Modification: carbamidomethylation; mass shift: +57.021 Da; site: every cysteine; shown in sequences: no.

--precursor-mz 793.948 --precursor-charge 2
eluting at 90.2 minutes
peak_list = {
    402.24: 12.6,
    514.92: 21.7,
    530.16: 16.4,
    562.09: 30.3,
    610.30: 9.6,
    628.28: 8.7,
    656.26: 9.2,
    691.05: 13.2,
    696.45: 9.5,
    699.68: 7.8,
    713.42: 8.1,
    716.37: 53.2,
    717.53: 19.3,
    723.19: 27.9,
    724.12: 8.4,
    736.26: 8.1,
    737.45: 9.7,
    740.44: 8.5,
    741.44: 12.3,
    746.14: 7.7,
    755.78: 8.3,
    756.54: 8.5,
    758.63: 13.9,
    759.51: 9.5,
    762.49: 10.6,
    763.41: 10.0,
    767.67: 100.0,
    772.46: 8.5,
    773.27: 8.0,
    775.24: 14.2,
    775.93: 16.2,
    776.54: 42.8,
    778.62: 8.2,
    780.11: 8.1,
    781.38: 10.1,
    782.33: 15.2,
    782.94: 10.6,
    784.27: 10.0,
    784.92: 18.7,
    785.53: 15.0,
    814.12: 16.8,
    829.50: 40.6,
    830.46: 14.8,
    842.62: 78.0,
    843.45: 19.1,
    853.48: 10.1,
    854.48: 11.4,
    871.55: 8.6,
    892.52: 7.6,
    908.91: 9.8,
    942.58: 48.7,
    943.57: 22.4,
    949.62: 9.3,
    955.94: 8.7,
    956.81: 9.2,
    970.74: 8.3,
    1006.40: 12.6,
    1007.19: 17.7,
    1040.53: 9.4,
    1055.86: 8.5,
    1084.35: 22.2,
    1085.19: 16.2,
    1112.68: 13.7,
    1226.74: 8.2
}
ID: TSTANGLLLWQGVVK (confidence 99%)
Mods: none
Molecular formula: C72H119N19O21
Calculated monoisotopic mass: 1585.8828 Da
Share of listed intensity explained: 29%
Ion assignments: 402.24: y4, 628.28: b7-17, 699.68: y13(2+), 716.37: y6, 717.53: y6+i, 740.44: b8-18, 784.92: precursor-18(2+), 829.50: y7, 830.46: y7+i, 853.48: b9-18, 854.48: b9-17, 871.55: b9, 942.58: y8, 943.57: y8+i, 1040.53: b10-17, 1112.68: y10, 1226.74: y11

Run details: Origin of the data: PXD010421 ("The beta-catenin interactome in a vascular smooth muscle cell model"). Biological source: Rattus norvegicus. Sample conditions: strain: A10 (ATCC CRL-1476); material: aortic vascular smooth muscle cells; medium: high glucose DMEM with 10% fetal bovine serum; treatment: anti-beta-catenin antibody pull-down; extract: immunoprecipitate eluate. The protease used was trypsin. The fragmentation method was CID, and the measurements were made on LTQ Orbitrap Elite. Expect fragment mass errors of up to 0.5 m/z.